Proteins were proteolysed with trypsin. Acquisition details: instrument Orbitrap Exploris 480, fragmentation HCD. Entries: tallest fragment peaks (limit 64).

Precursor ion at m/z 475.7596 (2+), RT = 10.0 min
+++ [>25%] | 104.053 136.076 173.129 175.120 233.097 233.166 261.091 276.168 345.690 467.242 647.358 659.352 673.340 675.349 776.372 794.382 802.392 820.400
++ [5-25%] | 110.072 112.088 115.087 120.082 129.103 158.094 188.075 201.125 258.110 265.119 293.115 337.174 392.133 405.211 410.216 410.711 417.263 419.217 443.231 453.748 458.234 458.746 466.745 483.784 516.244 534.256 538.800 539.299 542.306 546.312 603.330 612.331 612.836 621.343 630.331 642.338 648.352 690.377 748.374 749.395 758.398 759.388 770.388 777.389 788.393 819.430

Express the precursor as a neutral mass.
(m/z − 1.00728) × 2 = 949.505 Da.

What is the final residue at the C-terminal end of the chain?
R (arginine).

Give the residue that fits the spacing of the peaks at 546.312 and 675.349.
Gap 129.037: glutamate (E), residue mass 129.043.

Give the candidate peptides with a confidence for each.
#1 LFREETR (confidence 98%)

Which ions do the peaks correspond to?
R-NH3 immonium = 112.088, F immonium = 120.082, y1-NH3+ = 158.094, y1+ = 175.120, a2+ = 233.166, y2+ = 276.168, y3+ = 405.211, b3+ = 417.263, y6++ = 419.217, parent-NH3++ = 467.242, y4-H2O+ = 516.244, y4+ = 534.256, b4+ = 546.312, a5+ = 647.358, b5+ = 675.349, y6-NH3+ = 820.400

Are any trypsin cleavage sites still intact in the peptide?
The number of missed sites is 1: after R3.

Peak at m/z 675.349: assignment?
At m/z 675.349: b5+, corresponding to the first 5 residues (LFREE), charge 1+.

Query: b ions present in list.
b3, b4 and b5.